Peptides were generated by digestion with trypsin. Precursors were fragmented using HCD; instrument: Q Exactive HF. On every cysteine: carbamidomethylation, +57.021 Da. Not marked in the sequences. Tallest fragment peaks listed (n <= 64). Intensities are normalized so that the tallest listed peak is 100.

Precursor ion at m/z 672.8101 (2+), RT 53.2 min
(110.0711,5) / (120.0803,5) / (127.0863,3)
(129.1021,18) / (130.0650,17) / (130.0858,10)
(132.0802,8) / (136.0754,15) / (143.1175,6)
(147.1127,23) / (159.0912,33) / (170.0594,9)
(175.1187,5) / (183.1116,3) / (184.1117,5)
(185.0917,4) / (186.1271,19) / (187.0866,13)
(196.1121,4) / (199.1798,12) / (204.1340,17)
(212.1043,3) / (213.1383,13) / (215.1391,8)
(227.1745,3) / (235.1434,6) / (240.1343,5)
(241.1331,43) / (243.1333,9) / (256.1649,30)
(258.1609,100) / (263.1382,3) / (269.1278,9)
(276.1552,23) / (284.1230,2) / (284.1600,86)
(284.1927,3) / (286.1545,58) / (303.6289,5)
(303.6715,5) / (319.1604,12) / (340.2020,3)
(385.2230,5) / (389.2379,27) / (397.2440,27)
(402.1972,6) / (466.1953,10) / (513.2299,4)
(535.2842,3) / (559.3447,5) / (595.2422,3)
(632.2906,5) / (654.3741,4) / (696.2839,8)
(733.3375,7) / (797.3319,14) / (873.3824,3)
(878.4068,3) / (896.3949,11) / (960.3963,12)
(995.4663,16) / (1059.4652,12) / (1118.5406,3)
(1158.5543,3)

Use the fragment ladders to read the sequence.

The 2+ precursor at m/z 672.8101 corresponds to a neutral mass of 1343.606 Da.

In the y series, reading runs from the C-terminus and begins at water plus a proton (19.018):
y1 147.1127: +128.0949 = K
y2 204.1340: +57.0213 = G
y3 319.1604: +115.0264 = a mass that would fit D
y4 466.1953: +147.0349 = M(+15.99)
y5 595.2422: +129.0469 = E
y6 696.2839: +101.0417 = T
y7 797.3319: +101.0480 = T
y8 960.3963: +163.0644 = Y
y9 1059.4652: +99.0689 = V
From: last y ion; to: whole peptide (MH+); difference: 285.15 = a mass that would fit E + R, or V + W

b ions read from the N-terminal end; the starting point is a proton (1.007):
b2 286.1545: +285.1472 = a mass that would fit E + R, or V + W
b3 385.2230: +99.0685 = V

Sequence with mass gaps: {285.1472}VYTTEM[Oxidation]{115.0264}GK.

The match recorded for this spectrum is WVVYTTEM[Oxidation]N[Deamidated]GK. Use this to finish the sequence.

285.1472 = WV (calculated 285.148)
115.0264 = N[Deamidated] (calculated 115.027)
Total: 1343.607 Da calculated, 1343.606 Da from the precursor.

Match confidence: very strong, 99%
Fragment matches:
129.10 y(1)-18
130.09 y(1)-17
136.08 imm. Y
147.11 y(1)
159.09 imm. W
204.13 y(2)
258.16 a(2)
286.15 b(2)
319.16 y(3)
385.22 b(3)
402.20 y(4)-64
466.20 y(4)
595.24 y(5)
632.29 y(6)-64
696.28 y(6)
733.34 y(7)-64
797.33 y(7)
896.39 y(8)-64
960.40 y(8)
995.47 y(9)-64
1059.47 y(9)